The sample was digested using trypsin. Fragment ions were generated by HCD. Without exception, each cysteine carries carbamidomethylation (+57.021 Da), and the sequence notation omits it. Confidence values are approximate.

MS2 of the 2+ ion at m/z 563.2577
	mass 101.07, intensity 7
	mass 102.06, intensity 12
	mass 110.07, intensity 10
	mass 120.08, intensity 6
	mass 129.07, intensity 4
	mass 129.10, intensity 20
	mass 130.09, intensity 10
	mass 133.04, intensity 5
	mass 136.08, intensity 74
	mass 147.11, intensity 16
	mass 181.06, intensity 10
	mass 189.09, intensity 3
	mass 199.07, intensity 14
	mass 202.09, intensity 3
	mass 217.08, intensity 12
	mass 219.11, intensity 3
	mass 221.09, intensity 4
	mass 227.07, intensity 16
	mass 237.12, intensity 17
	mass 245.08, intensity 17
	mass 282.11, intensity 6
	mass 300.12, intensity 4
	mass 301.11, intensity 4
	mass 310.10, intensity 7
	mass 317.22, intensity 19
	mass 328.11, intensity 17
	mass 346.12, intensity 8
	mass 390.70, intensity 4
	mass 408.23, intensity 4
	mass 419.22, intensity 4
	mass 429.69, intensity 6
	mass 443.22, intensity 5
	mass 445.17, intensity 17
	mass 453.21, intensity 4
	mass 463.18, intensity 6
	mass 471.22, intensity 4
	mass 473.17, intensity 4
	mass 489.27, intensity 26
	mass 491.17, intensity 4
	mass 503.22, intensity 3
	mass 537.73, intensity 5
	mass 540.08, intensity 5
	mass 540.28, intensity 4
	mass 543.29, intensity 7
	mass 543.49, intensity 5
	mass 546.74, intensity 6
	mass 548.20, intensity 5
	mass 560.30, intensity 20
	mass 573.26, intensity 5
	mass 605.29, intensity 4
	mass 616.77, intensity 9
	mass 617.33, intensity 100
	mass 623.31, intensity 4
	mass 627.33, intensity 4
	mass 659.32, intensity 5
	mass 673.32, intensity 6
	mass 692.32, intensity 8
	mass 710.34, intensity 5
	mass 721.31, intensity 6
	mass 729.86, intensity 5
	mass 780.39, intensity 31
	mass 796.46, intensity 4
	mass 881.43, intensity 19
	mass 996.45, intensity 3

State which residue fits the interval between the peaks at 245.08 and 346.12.
Gap: 101.04 | Match: threonine (T) | Residue mass: 101.05

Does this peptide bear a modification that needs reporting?
No, nothing to report.

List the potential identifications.
EDTYGAGDGLK
Confidence: confident, 99%
Alternative assignments: none close

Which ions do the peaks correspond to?
617.33 (y7), 136.08 (imm Y), 780.39 (y8), 489.27 (y5), 129.10 (y1-H2O), 560.30 (y6), 317.22 (y3), 881.43 (y9), 245.08 (b2), 328.11 (b3-H2O), 147.11 (y1), 227.07 (b2-H2O), 217.08 (a2), 102.06 (a1), 130.09 (y1-NH3), 346.12 (b3), 101.07 (internal-GA-CO), 548.20 (b5-H2O), 491.17 (b4-H2O), 390.70 (y8^2), 129.07 (internal-GA), 221.09 (internal-YG), 301.11 (internal-GAGD), 996.45 (y10)